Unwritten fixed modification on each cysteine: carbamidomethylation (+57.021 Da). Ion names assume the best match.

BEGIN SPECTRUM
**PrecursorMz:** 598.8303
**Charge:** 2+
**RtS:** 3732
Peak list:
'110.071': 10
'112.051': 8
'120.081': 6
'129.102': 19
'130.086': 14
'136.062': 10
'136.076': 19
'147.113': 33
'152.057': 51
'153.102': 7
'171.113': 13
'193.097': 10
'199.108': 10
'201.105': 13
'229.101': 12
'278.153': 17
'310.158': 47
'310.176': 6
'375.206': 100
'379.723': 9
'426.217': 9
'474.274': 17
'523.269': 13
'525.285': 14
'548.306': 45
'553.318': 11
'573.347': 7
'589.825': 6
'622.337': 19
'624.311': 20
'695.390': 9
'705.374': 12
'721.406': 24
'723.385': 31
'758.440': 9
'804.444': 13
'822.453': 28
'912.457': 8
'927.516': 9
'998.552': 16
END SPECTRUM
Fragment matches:
147.11	y1
278.15	y2
375.21	y3
474.27	y4
573.35	y5
927.52	y6
998.55	y7
548.31	y8^2+
199.11	b2
624.31	b4
723.39	b5
822.45	b6
129.10	y1-H2O
130.09	y1-NH3
705.37	b5-H2O
804.44	b6-H2O
171.11	a2
695.39	a5
589.83	prec-H2O^2+
201.11	int PM-CO
229.10	int PM
426.22	int AK[Biotin]
523.27	int PAK[Biotin]
525.29	int AK[Biotin]V
553.32	int K[Biotin]VV
622.34	int PAK[Biotin]V
721.41	int PAK[Biotin]VV
ID: TPAK[Biotin]VVPMK, more likely than not, 80%

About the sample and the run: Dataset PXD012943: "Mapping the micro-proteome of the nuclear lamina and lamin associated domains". Taxonomy: Mus musculus. Cleavage enzyme: trypsin. The mass spectrometer used was LTQ Orbitrap, with HCD as the fragmentation method.